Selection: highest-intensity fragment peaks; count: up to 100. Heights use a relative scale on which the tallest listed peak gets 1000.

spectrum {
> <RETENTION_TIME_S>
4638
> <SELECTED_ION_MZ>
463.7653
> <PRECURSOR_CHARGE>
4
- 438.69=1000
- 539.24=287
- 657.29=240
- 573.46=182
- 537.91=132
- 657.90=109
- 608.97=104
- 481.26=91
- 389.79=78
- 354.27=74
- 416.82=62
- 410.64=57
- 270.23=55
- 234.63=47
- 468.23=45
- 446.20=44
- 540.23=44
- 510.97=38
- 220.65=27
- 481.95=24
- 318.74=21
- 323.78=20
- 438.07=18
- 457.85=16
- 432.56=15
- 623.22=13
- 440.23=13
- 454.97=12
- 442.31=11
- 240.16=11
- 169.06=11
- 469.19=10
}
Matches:
- (tmt)-THAPAALEADRGGK(tmt) (prob. 99%)
Elemental formula: C74[13C]8H136N22[15N]2O24
Precursor error: -2.6 ppm
Backbone bonds with an ion: 7 of 13
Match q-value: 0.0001
Termini: one end was not made by the enzyme
Identified fragments:
  234.63 b2 2+
  270.23 b3 2+
  318.74 b4 2+
  354.27 b5 2+
  389.79 b6 2+
  416.82 y6 2+
  438.69 y11 3+
  446.20 b7 2+
  468.23 b2
  469.19 b2 isotope
  481.26 y7 2+
  510.97 b8 2+
  537.91 y8 2+
  539.24 b3
  540.23 b3 isotope
  573.46 y9 2+
  608.97 y10 2+
  657.29 y11 2+

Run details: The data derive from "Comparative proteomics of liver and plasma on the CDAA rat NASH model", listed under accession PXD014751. Derived from Rattus norvegicus. Sample conditions: strain: Han Wistar (RjHan:WI); time: 12 weeks on diet; diet: CDAA and CSAA animals mixed in one TMT plex. The digest was prepared with trypsin. Fragment spectra were generated by CID and measured on Orbitrap Fusion Lumos. Fragment masses are of low resolution, good to about 0.5 m/z.